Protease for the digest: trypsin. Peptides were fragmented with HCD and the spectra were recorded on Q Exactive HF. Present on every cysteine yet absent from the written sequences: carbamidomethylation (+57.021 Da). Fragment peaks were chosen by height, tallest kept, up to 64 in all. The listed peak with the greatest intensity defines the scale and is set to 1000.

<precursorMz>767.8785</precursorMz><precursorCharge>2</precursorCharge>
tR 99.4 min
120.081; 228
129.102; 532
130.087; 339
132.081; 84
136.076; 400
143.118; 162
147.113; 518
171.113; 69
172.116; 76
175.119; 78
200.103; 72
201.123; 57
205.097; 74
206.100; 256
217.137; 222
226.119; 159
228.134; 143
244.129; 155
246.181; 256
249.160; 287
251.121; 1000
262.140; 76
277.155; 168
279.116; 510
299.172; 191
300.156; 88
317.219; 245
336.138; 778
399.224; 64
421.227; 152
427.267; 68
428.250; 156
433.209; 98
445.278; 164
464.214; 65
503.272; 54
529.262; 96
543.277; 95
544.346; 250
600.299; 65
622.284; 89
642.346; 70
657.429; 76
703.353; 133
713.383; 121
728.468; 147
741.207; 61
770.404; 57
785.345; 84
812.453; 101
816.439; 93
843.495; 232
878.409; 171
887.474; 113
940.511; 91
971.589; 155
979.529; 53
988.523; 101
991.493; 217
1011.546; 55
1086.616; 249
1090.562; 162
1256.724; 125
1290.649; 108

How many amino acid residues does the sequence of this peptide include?
The peptide is 13 residues long.

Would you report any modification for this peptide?
Yes - oxidation on W11.

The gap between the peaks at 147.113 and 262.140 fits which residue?
The observed gap, 115.027, agrees with the residue mass of aspartate (D), 115.027.

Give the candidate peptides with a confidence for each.
LYATTSLYSAW[+15.9949]DK
Certainty: very likely, 90%

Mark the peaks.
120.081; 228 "?"
129.102; 532 "y1-H2O"
130.087; 339 "y1-NH3"
132.081; 84 "?"
136.076; 400 "imm Y"
143.118; 162 "?"
147.113; 518 "y1"
171.113; 69 "?"
172.116; 76 "?"
175.119; 78 "?"
200.103; 72 "?"
201.123; 57 "?"
205.097; 74 "?"
206.100; 256 "?"
217.137; 222 "?"
226.119; 159 "?"
228.134; 143 "?"
244.129; 155 "y2-H2O"
246.181; 256 "?"
249.160; 287 "a2"
251.121; 1000 "?"
262.140; 76 "y2"
277.155; 168 "b2"
279.116; 510 "?"
299.172; 191 "?"
300.156; 88 "?"
317.219; 245 "?"
336.138; 778 "?"
399.224; 64 "?"
421.227; 152 "?"
427.267; 68 "?"
428.250; 156 "?"
433.209; 98 "?"
445.278; 164 "?"
464.214; 65 "y3"
503.272; 54 "?"
529.262; 96 "?"
543.277; 95 "?"
544.346; 250 "?"
600.299; 65 "?"
622.284; 89 "y5"
642.346; 70 "?"
657.429; 76 "?"
703.353; 133 "?"
713.383; 121 "?"
728.468; 147 "?"
741.207; 61 "?"
770.404; 57 "?"
785.345; 84 "y6"
812.453; 101 "?"
816.439; 93 "?"
843.495; 232 "?"
878.409; 171 "?"
887.474; 113 "?"
940.511; 91 "?"
971.589; 155 "?"
979.529; 53 "?"
988.523; 101 "?"
991.493; 217 "?"
1011.546; 55 "?"
1086.616; 249 "?"
1090.562; 162 "?"
1256.724; 125 "?"
1290.649; 108 "?"